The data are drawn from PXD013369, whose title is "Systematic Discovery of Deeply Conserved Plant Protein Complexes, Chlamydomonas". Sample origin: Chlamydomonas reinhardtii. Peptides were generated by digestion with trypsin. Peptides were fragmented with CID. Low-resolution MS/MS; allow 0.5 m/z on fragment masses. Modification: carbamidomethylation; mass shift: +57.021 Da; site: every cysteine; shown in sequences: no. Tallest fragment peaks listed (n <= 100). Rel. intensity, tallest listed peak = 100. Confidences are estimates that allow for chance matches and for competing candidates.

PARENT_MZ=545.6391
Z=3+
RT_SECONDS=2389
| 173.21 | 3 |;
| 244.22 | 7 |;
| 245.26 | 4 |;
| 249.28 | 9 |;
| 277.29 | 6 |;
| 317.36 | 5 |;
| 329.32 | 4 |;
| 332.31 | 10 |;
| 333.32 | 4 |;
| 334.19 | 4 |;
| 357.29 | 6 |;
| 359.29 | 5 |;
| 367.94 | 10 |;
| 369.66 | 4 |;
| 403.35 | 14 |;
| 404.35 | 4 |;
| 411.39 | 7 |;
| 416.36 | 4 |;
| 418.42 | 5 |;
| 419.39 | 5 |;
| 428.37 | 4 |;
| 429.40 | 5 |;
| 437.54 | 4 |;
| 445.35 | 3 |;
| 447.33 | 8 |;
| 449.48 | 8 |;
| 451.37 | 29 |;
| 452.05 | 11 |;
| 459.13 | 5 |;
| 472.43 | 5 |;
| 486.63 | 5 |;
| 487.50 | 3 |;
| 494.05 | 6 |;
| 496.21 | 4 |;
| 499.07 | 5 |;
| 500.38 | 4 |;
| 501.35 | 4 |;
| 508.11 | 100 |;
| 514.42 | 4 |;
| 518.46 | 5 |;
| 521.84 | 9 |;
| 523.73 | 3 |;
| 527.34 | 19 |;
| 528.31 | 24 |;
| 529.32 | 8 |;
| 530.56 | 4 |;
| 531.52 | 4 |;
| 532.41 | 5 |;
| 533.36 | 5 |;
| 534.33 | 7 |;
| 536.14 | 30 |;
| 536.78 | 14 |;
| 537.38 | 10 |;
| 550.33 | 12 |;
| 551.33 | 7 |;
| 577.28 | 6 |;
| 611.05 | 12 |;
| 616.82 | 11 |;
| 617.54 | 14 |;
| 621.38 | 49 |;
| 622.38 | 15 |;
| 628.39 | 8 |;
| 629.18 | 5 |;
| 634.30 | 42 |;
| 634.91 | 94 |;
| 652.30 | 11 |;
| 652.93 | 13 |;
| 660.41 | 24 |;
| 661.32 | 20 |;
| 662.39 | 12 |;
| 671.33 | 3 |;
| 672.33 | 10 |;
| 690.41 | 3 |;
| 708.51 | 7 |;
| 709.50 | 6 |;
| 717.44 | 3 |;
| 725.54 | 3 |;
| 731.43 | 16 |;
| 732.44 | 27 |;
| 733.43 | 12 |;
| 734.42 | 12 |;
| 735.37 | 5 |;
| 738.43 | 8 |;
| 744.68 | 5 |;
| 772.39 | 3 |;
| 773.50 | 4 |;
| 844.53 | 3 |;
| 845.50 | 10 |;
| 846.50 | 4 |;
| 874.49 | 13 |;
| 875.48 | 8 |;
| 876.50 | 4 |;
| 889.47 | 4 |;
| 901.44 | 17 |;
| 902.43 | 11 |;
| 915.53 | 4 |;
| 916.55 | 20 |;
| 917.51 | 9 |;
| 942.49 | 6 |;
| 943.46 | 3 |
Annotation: y3 +NAK (332.31), y4 +A (403.35), y5 +F (550.33), y6 +A (621.38), y7 +I (734.42), y7²⁺ (367.94), b8 (738.43), b9 +Y (901.44), b9²⁺ (451.37), b10²⁺ +I (508.11), b12²⁺ +AF (616.82), b13²⁺ +A (652.30), y7-NH3 (717.44), y4+i (404.35), y6+i (622.38), y7+i (735.37), b9+i (902.43)
Rank 1: AAARPVTAYIAFANAK
Reliability: secure
Precursor mass error: +0.9 ppm | Intensity explained: 30% | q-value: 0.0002 | Taxon: Chlamydomonas reinhardtii | Observed mass: 1633.895 Da